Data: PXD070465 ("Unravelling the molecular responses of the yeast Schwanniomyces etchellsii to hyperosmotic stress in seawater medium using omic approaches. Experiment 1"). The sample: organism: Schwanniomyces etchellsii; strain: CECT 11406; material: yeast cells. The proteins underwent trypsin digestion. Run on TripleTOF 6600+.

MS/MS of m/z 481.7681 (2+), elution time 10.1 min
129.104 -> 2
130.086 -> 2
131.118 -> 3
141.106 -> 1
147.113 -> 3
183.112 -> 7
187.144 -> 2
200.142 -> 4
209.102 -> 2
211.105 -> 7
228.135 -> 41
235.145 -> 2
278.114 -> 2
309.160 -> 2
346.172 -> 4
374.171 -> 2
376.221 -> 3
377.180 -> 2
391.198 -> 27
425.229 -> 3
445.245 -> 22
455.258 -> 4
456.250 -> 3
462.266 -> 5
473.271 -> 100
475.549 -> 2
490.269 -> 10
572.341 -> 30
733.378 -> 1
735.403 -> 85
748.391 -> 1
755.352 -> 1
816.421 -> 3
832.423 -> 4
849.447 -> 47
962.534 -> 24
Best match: INYVPTQK [very strong]
Mass error: -1.7 ppm; Explained intensity: 88%; Cleavages seen: 6 of 7; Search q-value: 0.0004; Measured neutral mass: 961.522 Da; Residues whose order the peaks leave open: T6-Q7
Ions assigned:
129.104: y1-H2O
130.086: y1-NH3
147.113: y1
200.142: a2
211.105: b2-NH3
228.135: b2
278.114: int. NY
374.171: b3-NH3
376.221: y3
377.180: int. NYV
391.198: b3
425.229: y7++
455.258: y4-H2O
456.250: y4-NH3
473.271: y4
490.269: b4
572.341: y5
735.403: y6
816.421: b7
832.423: y7-NH3
849.447: y7
962.534: precursor